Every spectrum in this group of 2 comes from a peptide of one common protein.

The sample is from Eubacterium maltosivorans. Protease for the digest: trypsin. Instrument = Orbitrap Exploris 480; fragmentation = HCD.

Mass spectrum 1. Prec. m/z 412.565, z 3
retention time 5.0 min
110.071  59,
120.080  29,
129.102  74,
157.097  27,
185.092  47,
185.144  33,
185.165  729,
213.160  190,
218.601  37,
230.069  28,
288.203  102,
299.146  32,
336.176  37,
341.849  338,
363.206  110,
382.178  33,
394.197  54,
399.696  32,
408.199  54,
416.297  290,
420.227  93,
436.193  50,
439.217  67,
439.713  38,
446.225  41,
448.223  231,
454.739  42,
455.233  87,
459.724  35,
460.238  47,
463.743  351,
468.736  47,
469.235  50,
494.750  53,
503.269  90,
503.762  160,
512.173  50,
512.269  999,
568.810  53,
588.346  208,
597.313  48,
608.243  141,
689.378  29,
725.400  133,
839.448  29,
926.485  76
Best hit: VLPSNHGDLRK (almost certain, 99%)
Ion assignments:
y3: 416.297
y5: 588.346
y6: 725.400
y6++: 363.206
y7: 839.448
y7++: 420.227
y8: 926.485
y8++: 463.743
y9++: 512.269
y9+++: 341.849
y10++: 568.810
b2: 213.160
y1-H2O: 129.102
y8-H2O++: 454.739
y8-NH3++: 455.233
y9-H2O++: 503.269
a2: 185.165
internal PS-CO: 157.097
internal PS: 185.092
internal PSNH: 436.193
internal PSNHGD: 608.243
imm(H): 110.071

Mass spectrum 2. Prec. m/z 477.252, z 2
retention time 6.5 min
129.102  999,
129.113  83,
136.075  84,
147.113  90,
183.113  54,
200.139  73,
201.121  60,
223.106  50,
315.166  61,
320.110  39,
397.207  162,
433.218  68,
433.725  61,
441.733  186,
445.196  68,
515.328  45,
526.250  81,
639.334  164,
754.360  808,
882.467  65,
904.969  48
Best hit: AKDLESYK (almost certain, 99%)
Ion assignments:
y1: 147.113
y3: 397.207
y4: 526.250
y5: 639.334
y6: 754.360
y7++: 441.733
b2: 200.139
b3: 315.166
y1-H2O: 129.102
y7-NH3++: 433.218
b2-NH3: 183.113
imm(Y): 136.075

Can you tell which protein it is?
Transcriptional regulator (CPZ25_004535, A0A2A5TGD6).

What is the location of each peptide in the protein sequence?
AKDLESYK (2-9), VLPSNHGDLRK (154-164).

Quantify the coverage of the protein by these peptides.
In residues: 19 of 215, or 9%.